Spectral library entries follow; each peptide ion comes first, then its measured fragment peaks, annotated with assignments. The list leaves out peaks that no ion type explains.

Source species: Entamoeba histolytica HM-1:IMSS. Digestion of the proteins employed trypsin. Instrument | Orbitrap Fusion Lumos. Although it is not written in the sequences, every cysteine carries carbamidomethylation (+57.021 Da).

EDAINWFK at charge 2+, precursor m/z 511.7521
m=120.0806 i=29 F immonium
m=129.1021 i=20 y1-H2O
m=130.0862 i=18 y1-NH3
m=147.1127 i=37 y1
m=157.1334 i=24 AI-CO internal
m=159.0764 i=4 DA-CO internal
m=159.0915 i=12 W immonium
m=185.1288 i=5 AI internal
m=187.0715 i=4 DA internal
m=217.0821 i=14 a2
m=227.0664 i=27 b2-H2O
m=228.1342 i=12 IN internal
m=245.0767 i=22 b2
m=273.1346 i=22 NW-CO internal
m=276.1709 i=7 y2-H2O
m=294.1809 i=57 y2
m=298.1029 i=10 b3-H2O
m=299.1709 i=12 AIN internal
m=301.1293 i=25 NW internal
m=306.1601 i=7 WF-CO internal
m=316.1131 i=9 b3
m=334.1542 i=3 WF internal
m=411.1870 i=6 b4-H2O
m=448.1968 i=15 NWF internal
m=480.2603 i=37 y3
m=485.2490 i=3 AINW internal
m=577.2758 i=19 y4-NH3
m=594.3027 i=100 y4
m=690.3602 i=3 y5-NH3
m=707.3866 i=34 y5
m=711.3085 i=4 b6-H2O
m=778.4250 i=29 y6
m=893.4526 i=11 y7
Conf.: high

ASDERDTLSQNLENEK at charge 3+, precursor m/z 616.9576
m=159.0764 i=29 b2
m=200.1391 i=11 NL-CO internal
m=216.0980 i=39 SQ internal
m=226.0825 i=20 EN-H2O internal
m=228.1341 i=15 NL internal
m=243.1089 i=12 QN internal
m=244.0933 i=20 EN internal
m=258.1449 i=21 y2-H2O
m=276.1555 i=16 y2
m=330.1410 i=12 SQN internal
m=357.1780 i=12 NLE internal
m=373.1727 i=16 y3-NH3
m=379.1605 i=14 b7-H2O++
m=390.1987 i=61 y3
m=428.7116 i=15 y7-H2O++
m=501.2306 i=32 y4-H2O
m=519.2410 i=62 y4
m=600.2660 i=11 b11-H2O++
m=632.3243 i=69 y5
m=674.2723 i=22 b6
m=729.3406 i=19 y6-NH3
m=746.3669 i=100 y6
m=757.3092 i=29 b7-H2O
m=775.3210 i=94 b7
m=779.8730 i=18 y13-NH3++
m=788.3862 i=18 y13++
m=837.3837 i=18 y14-NH3++
m=845.8968 i=23 y14++
m=857.4002 i=38 y7-NH3
m=860.4102 i=30 a8
m=874.4262 i=18 y7
m=880.9070 i=12 y15-NH3++
m=888.4044 i=79 b8
m=944.4389 i=18 y8-NH3
m=947.4436 i=11 a9
m=957.4244 i=29 b9-H2O
m=961.4572 i=55 y8
m=975.4354 i=41 b9
m=1103.4948 i=15 b10
m=1217.5337 i=11 b11
Conf.: high

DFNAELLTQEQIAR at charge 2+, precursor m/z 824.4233
m=158.0924 i=16 y1-NH3
m=175.1189 i=33 y1
m=186.0873 i=23 NA internal
m=201.0871 i=9 AE internal
m=215.1398 i=7 LT internal
m=235.1079 i=47 a2
m=243.1339 i=6 EL internal
m=246.1561 i=15 y2
m=258.1090 i=6 QE internal
m=262.1192 i=7 FN internal
m=263.1030 i=23 b2
m=313.1877 i=7 QIA internal
m=315.1292 i=15 NAE internal
m=359.2402 i=10 y3
m=377.1453 i=35 b3
m=428.2150 i=7 NAEL internal
m=448.1834 i=27 b4
m=487.2993 i=13 y4
m=560.1982 i=8 b5-NH3
m=577.2252 i=18 b5
m=616.3412 i=21 y5
m=673.2869 i=6 b6-NH3
m=690.3087 i=12 b6
m=727.3730 i=5 y6-NH3
m=744.3999 i=28 y6
m=845.4473 i=100 y7
m=958.5316 i=87 y8
m=1071.6149 i=72 y9
m=1182.6475 i=8 y10-H2O
m=1200.6605 i=48 y10
m=1271.6971 i=24 y11
m=1385.7371 i=8 y12
Conf.: high

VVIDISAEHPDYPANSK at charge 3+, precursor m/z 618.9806
m=171.1491 i=100 a2
m=183.1129 i=8 IS-H2O internal
m=199.1441 i=50 b2
m=201.1235 i=17 IS internal
m=216.1339 i=4 y2-H2O
m=229.1183 i=13 ID internal
m=234.1449 i=15 y2
m=328.1860 i=5 VID internal
m=348.1879 i=7 y3
m=425.1787 i=4 SAEH internal
m=427.2556 i=4 b4
m=514.7434 i=9 y9++
m=516.2778 i=18 y5
m=614.7797 i=4 y11++
m=658.2983 i=19 y12++
m=679.3408 i=16 y6
m=714.8395 i=15 y13++
m=772.3546 i=23 y14++
m=828.8959 i=24 y15++
m=874.3984 i=4 y8-NH3
m=891.4191 i=51 y8
m=1010.4741 i=5 y9-H2O
m=1028.4780 i=11 y9
m=1157.5238 i=5 y10
m=1228.5537 i=4 y11
m=1315.5897 i=7 y12
Conf.: high

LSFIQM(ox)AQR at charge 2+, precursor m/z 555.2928
m=120.0806 i=100 F immonium
m=173.1284 i=23 a2
m=175.1189 i=21 y1
m=201.1234 i=19 b2
m=325.1572 i=6 y5++
m=330.1808 i=32 b3-H2O
m=348.1918 i=9 b3
m=374.2146 i=13 y3
m=381.7012 i=6 y6++
m=457.2520 i=11 y4-CH4SO
m=521.2493 i=20 y4
m=585.3098 i=42 y5-CH4SO
m=632.2816 i=7 y5-NH3
m=649.3079 i=65 y5
m=698.3937 i=26 y6-CH4SO
m=762.3915 i=32 y6
m=845.4604 i=25 y7-CH4SO
m=909.4611 i=20 y7
m=932.4934 i=21 y8-CH4SO
m=996.4954 i=19 y8
Conf.: high